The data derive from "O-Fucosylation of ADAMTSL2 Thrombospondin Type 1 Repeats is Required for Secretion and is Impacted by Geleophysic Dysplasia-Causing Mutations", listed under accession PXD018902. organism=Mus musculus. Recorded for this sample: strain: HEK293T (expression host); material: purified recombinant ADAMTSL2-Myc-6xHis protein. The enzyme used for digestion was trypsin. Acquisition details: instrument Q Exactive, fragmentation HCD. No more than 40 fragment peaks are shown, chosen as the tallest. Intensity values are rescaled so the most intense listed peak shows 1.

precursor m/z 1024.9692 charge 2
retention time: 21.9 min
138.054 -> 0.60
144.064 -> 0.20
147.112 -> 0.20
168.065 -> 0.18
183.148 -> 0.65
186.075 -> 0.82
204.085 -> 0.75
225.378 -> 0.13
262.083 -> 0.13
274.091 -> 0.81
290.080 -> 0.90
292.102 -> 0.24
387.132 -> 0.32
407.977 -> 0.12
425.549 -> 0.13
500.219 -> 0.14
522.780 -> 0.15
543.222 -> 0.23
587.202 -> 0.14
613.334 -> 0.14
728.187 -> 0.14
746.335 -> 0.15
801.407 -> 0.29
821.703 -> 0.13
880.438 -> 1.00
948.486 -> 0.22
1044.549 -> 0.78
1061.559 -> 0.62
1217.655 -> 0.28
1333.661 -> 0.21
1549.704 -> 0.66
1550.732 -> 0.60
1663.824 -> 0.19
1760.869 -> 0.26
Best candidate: C(+57.02)EPIGC(+57.02)DGVLFSTHTLDK, probability 99%
PTMs: carbamidomethylation on C1 and carbamidomethylation on C6; Precursor error: -5.1 ppm; Share of listed intensity explained: 47%; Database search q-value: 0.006; Source protein: ADAMTS-like protein 2 (Adamtsl2, Q7TSK7); Protein positions: 185-202; Organism: Mus musculus; Measured neutral mass: 2047.924 Da
Identified fragments:
138.054 -> 0.60 = ?
144.064 -> 0.20 = ?
147.112 -> 0.20 = y1+
168.065 -> 0.18 = ?
183.148 -> 0.65 = ?
186.075 -> 0.82 = ?
204.085 -> 0.75 = ?
225.378 -> 0.13 = ?
262.083 -> 0.13 = a2+
274.091 -> 0.81 = ?
290.080 -> 0.90 = b2+
292.102 -> 0.24 = ?
387.132 -> 0.32 = b3+
407.977 -> 0.12 = ?
425.549 -> 0.13 = ?
500.219 -> 0.14 = b4+
522.780 -> 0.15 = ?
543.222 -> 0.23 = int PIGC(+57.02)D
587.202 -> 0.14 = ?
613.334 -> 0.14 = y5+
728.187 -> 0.14 = ?
746.335 -> 0.15 = ?
801.407 -> 0.29 = y7+
821.703 -> 0.13 = ?
880.438 -> 1.00 = y16++
948.486 -> 0.22 = y8+
1044.549 -> 0.78 = y9-NH3+
1061.559 -> 0.62 = y9+
1217.655 -> 0.28 = y11+
1333.661 -> 0.21 = ?
1549.704 -> 0.66 = y14+
1550.732 -> 0.60 = ?
1663.824 -> 0.19 = ?
1760.869 -> 0.26 = ?